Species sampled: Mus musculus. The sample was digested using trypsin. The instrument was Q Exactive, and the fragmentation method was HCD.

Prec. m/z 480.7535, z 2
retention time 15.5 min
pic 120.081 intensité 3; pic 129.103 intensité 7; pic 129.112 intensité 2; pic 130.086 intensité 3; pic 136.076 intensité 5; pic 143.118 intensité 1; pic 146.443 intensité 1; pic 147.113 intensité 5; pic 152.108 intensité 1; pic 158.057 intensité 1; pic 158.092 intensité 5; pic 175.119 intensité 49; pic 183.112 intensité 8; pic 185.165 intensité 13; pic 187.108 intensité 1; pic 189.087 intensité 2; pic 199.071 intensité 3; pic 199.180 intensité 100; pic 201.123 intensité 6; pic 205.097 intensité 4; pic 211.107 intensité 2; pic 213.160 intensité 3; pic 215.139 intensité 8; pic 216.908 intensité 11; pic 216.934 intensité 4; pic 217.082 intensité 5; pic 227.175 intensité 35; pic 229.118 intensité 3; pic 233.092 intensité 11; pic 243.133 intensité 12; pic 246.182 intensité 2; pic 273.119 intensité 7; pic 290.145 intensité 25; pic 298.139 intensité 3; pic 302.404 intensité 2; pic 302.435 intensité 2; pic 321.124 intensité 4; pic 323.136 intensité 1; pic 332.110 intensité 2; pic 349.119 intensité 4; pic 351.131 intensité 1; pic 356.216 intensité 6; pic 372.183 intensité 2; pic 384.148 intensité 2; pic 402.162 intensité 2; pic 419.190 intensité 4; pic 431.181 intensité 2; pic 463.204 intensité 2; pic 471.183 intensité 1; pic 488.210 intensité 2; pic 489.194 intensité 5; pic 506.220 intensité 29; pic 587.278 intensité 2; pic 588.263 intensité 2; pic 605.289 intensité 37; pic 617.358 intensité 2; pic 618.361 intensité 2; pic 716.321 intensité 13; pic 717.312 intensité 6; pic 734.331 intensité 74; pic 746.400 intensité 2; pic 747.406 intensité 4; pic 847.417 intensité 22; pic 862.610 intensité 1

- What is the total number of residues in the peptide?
  Residue count: 8.

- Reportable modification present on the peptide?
  Nope.

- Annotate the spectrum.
  199.18 = a2, 734.33 = y6, 175.12 = y1, 605.29 = y5, 227.18 = b2, 506.22 = y4, 290.15 = y2, 847.42 = y7, 716.32 = y6-18, 243.13 = internal-LE, 215.14 = internal-LE-28, 273.12 = y2-17, 356.22 = b3, 201.12 = internal-EV-28, 158.09 = y1-17, 489.19 = y4-17, 217.08 = internal-SE, 419.19 = y3, 199.07 = internal-SE-18, 229.12 = internal-EV, 332.11 = internal-SED, 587.28 = y5-18, 211.11 = internal-EV-18, 588.26 = y5-17, 129.11 = imm R, 402.16 = y3-17, 189.09 = internal-SE-28, 488.21 = y4-18, 187.11 = internal-VS

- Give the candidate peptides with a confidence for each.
  * ILEVSEDR: 0.99